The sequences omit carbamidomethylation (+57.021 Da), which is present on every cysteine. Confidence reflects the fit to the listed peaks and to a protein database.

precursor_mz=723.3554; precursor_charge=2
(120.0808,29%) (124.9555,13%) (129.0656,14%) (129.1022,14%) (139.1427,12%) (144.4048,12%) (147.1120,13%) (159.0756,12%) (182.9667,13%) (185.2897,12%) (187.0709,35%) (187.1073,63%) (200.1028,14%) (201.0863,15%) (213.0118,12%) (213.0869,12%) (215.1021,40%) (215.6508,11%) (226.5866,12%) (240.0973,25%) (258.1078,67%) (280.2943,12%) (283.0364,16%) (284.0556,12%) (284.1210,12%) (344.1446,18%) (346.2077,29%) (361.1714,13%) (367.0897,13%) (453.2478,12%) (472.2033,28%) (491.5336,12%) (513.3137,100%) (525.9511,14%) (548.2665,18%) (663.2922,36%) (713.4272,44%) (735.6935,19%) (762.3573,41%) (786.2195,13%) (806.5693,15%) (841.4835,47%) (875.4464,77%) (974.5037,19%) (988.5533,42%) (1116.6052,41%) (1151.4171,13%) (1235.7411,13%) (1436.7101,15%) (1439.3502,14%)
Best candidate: DVEQVLVDSDGAAK
Assignment confidence: fairly high
Mods: none
Formula: C60H100N16O25
Theoretical neutral mass: 1444.7046 Da
Precursor error: -5.7 ppm
Share of listed intensity explained: 34%
Backbone bonds with an ion: 9 of 13
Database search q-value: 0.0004
From protein: Pyridine nucleotide-disulfide oxidoreductase domain-containing protein 2 (pyroxd2, A0A671VYA8)
Location: 309-322
Taxon: Sparus aurata
Precursor neutral mass: 1444.696 Da
Stretches of unproven order: D1-V2, S9-D10, G11-A13
Fragment annotation: 129.1022 is y1-H2O; 147.1120 is y1; 187.1073 is a2; 200.1028 is internal GAA; 215.1021 is b2; 344.1446 is b3; 346.2077 is y4; 472.2033 is b4; 548.2665 is y6; 663.2922 is y7; 762.3573 is y8; 875.4464 is y9; 974.5037 is y10
Probably mixed in: GEAAGAFQSIPLQR (2+, m/z 722.88): 187.0709 is b2; 258.1078 is b3; 513.3137 is y4; 713.4272 is y6; 841.4835 is y7; 988.5533 is y8

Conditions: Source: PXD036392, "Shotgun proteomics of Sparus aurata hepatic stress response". Species: Sparus aurata. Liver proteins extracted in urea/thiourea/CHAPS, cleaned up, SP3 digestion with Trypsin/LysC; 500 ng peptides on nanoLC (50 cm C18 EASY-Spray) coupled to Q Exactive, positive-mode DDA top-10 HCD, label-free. Sample details: material: liver; trial: overcrowding; time: 54 days. Protein cleavage by trypsin. MS/MS acquired on Q Exactive.